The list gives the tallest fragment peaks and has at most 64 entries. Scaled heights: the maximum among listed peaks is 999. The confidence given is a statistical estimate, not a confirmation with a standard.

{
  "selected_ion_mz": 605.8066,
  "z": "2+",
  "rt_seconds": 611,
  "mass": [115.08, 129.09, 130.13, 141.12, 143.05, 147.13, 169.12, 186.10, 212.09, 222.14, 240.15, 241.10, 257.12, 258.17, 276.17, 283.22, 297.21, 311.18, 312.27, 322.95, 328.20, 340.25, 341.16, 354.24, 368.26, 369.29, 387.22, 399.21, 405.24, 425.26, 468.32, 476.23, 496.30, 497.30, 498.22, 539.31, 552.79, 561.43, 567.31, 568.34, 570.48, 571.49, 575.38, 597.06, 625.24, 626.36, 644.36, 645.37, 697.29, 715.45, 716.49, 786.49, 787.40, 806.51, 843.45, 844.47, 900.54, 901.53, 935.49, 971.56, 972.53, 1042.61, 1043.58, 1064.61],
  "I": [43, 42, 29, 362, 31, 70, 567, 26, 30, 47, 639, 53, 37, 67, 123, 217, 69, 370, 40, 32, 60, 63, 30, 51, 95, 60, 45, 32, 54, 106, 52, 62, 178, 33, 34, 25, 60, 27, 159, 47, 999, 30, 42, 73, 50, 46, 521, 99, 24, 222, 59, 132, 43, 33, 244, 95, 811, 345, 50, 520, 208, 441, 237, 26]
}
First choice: APAAGGAAPAAEEK, probability 99%
Elemental formula: C51H83N15O19 | Calculated mass: 1209.5990 Da | Mass error: -0.3 ppm | Matched intensity: 90% | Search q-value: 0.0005 | Source protein: Large ribosomal subunit protein bL12 (rplL, B8I5N1) | Precursor neutral mass: 1209.599 Da | Order not fixed by the main ion series: P9-A10
Fragment annotation:
y13++: 570.48
y10: 900.54
b3: 240.15
b2: 169.12
y6: 644.36
y11: 971.56
y12: 1042.61
b4: 311.18
a2: 141.12
y10 iso1: 901.53
y9: 843.45
y12 iso1: 1043.58
y7: 715.45
a4: 283.22
y11 iso1: 972.53
b7: 496.30
b8: 567.31
y8: 786.49
y2: 276.17
b6: 425.26
y6 iso1: 645.37
b5: 368.26
y9 iso1: 844.47
y1: 147.13
y2-H2O: 258.17
a5: 340.25
y4: 476.23
y7 iso1: 716.49
y3: 405.24
a7: 468.32
b12: 935.49
b8 iso1: 568.34
b3-H2O: 222.14
y3-H2O: 387.22
y8 iso1: 787.40
y1-H2O: 129.09
b7 iso1: 497.30
b11: 806.51
a3: 212.09
b13: 1064.61
a8: 539.31

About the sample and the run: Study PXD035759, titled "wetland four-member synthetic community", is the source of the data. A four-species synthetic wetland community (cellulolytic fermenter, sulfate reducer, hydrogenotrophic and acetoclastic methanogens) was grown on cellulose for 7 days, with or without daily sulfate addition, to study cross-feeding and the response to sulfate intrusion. The sample: organism: Ruminiclostridium cellulolyticum + Desulfovibrio vulgaris + Methanospirillum hungatei + Methanosaeta concilii; strain: H10 + Hildenborough + JF-1 + GP6; material: cells (quad-culture cell pellet); medium: modified VM medium with 10 g/L cellulose. Protease used: trypsin. Spectra were recorded on LTQ Orbitrap Elite using HCD fragmentation. Fragment m/z values are accurate only to about 0.5.